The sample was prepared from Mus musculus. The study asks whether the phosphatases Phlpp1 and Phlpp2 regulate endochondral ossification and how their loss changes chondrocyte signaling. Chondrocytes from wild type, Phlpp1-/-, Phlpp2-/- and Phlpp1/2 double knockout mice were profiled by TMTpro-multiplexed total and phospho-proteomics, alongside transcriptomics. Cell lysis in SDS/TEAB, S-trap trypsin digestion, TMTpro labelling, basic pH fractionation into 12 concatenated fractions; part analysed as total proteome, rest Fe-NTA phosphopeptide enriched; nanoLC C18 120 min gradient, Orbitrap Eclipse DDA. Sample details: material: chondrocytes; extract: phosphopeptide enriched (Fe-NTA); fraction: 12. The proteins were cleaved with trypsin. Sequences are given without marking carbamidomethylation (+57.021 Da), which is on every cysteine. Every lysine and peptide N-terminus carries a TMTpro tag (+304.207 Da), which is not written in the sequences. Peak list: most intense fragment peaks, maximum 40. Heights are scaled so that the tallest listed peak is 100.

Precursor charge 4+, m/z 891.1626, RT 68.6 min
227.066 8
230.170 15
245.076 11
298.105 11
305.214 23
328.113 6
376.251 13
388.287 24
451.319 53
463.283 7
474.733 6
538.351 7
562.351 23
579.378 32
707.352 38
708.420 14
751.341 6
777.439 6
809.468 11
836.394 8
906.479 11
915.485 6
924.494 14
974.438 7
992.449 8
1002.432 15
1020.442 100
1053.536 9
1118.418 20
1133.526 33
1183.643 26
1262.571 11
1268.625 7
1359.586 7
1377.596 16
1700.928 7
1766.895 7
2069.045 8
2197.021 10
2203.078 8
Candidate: QPGS[+79.9663]HLEEADEELQGDQSM[+15.9949]EDRAASK
How sure: 60%
Fragment matches:
intact tag: 305.21
y1: 451.32
y2: 538.35
b14++: 974.44
b7: 1133.53
b8: 1262.57